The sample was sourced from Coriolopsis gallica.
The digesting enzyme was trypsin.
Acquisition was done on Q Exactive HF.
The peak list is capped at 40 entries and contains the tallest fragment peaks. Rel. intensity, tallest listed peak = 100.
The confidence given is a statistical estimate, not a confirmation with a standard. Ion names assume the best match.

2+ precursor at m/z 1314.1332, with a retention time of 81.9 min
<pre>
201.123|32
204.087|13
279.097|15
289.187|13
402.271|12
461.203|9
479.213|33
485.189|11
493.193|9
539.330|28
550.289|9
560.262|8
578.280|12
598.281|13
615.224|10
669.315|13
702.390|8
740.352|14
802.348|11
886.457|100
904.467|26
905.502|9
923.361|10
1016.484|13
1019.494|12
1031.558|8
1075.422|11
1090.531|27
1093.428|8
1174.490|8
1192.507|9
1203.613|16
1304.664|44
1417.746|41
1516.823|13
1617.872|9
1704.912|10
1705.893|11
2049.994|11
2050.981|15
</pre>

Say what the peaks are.
mz,ion
289.187,y3 +AAK
402.271,y4 +L
539.330,y5 +H
702.390,y6 +Y
904.467,y7 +W(ox)
1019.494,y8 +D
1090.531,y9 +A
1203.613,y10 +L
1304.664,y11 +T
1417.746,y12 +I
1516.823,y13 +V
1617.872,y14 +T
2049.994,y18
201.123,b2 +SL
479.213,b4 +YD
578.280,b5 +V
923.361,b8 +DDD
1016.484,y18-H2O²⁺
461.203,b4-H2O
1093.428,b10-H2O
1192.507,b11-H2O
550.289,a5
279.097,internal YD
493.193,internal YDVD
2050.981,y18 isotope

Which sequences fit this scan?
SLYDVDDDSTVITLADW(ox)YHLAAK (90%)